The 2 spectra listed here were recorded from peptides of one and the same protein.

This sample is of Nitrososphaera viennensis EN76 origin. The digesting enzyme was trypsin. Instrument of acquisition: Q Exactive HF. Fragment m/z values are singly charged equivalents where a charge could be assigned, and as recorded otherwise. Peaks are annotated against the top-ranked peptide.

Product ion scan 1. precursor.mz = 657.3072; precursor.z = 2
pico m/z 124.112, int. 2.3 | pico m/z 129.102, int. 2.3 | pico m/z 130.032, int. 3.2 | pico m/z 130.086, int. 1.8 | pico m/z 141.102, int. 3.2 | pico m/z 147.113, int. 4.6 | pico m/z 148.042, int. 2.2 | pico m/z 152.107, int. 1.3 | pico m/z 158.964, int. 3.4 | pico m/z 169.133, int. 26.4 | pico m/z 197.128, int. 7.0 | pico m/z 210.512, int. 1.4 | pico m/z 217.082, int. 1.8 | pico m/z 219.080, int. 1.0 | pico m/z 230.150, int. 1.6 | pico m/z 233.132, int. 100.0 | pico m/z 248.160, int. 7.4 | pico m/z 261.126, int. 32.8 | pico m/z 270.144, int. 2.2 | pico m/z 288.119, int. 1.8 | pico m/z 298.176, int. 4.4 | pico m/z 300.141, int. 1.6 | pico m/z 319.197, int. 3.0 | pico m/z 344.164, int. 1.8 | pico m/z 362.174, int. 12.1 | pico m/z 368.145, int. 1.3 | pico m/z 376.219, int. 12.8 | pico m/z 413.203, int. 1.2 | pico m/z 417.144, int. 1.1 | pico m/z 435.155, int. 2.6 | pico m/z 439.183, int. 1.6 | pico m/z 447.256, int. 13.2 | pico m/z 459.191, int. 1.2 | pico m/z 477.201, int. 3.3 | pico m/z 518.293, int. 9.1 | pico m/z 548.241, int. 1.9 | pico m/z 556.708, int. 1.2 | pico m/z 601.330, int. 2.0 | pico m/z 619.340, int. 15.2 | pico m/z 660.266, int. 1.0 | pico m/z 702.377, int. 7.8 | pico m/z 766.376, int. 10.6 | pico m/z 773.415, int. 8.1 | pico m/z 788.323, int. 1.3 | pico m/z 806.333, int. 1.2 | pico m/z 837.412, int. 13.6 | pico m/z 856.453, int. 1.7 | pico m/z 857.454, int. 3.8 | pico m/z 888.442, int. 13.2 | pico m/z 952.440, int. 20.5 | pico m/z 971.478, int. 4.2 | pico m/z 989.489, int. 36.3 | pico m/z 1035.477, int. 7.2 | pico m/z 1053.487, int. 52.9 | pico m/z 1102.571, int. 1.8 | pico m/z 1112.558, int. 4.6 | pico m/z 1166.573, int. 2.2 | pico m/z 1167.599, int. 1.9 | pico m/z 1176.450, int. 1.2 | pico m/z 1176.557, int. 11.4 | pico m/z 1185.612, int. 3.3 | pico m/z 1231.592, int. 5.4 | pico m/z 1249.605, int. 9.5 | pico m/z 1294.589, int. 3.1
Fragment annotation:
- y1-H2O, 129.10
- y1-NH3, 130.09
- y1, 147.11
- b2-CH4SO, 197.13
- internal TD, 217.08
- internal AM[Oxidation], 219.08
- y2-H2O, 230.15
- a2, 233.13
- y2, 248.16
- b2, 261.13
- internal TDA, 288.12
- b3-CH4SO, 298.18
- y3, 319.20
- b3-H2O, 344.16
- b3, 362.17
- y4, 376.22
- b4-CH4SO, 413.20
- internal TDAM[Oxidation], 435.16
- y5, 447.26
- b4-H2O, 459.19
- b4, 477.20
- y6, 518.29
- b5, 548.24
- y7-H2O, 601.33
- y7, 619.34
- y8-CH4SO, 702.38
- y8, 766.38
- y9-CH4SO, 773.42
- y9, 837.41
- y10-CH4SO, 888.44
- y10, 952.44
- y11-CH4SO, 989.49
- y11-H2O, 1035.48
- y11, 1053.49
- y12-CH4SO, 1102.57
- y12, 1166.57
Candidate sequences:
#1 M[Oxidation]ITDAM[Oxidation]TAAGATK 0.99

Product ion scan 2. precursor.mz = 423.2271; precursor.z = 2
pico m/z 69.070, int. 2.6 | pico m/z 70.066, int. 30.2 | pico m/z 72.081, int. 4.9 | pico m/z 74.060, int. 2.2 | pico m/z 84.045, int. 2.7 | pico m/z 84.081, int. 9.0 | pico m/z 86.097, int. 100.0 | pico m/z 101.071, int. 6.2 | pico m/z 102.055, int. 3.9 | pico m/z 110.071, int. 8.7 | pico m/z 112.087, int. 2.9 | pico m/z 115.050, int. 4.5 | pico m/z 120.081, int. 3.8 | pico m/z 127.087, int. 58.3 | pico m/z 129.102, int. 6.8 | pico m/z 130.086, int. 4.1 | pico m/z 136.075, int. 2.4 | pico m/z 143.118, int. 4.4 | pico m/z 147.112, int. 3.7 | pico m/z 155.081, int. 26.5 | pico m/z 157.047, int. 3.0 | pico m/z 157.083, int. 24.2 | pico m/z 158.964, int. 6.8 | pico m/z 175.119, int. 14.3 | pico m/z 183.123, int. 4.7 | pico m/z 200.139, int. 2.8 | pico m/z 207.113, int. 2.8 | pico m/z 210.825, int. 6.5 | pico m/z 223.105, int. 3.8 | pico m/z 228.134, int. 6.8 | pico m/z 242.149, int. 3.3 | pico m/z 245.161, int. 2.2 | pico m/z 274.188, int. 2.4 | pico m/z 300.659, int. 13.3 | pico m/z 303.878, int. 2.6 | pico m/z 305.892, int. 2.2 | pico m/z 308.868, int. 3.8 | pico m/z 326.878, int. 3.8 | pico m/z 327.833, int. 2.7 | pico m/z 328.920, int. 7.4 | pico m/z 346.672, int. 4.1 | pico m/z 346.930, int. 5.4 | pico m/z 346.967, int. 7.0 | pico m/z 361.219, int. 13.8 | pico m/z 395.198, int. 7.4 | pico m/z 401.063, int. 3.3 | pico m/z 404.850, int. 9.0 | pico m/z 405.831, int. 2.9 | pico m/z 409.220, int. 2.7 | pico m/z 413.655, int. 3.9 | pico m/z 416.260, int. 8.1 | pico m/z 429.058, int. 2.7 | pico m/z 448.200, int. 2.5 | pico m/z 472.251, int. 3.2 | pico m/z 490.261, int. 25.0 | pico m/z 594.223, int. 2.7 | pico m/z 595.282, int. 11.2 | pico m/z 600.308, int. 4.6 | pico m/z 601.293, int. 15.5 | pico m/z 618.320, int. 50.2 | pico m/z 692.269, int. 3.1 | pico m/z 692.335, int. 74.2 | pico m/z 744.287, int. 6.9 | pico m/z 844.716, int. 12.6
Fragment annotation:
- immonium V, 72.08
- immonium E-H2O, 84.05
- immonium L/I, 86.10
- immonium Q, 101.07
- immonium E, 102.06
- immonium R-NH3, 112.09
- b2, 115.05
- y1, 175.12
- a3, 200.14
- b3, 228.13
- y2, 274.19
- y5-H2O 2+, 300.66
- y3, 361.22
- y4-H2O, 472.25
- y4, 490.26
- y5-H2O, 600.31
- y5-NH3, 601.29
- y5, 618.32
Candidate sequences:
#1 GGIQESVR 0.99

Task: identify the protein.
Peptide/opine/nickel ABC uptake transporter, substrate-binding protein (NVIE_016160, A0A060HK31).

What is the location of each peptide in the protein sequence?
MITDAMTAAGATK (188-200), GGIQESVR (346-353).

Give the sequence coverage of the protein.
Sequence coverage: 21/1045 residues, 2%.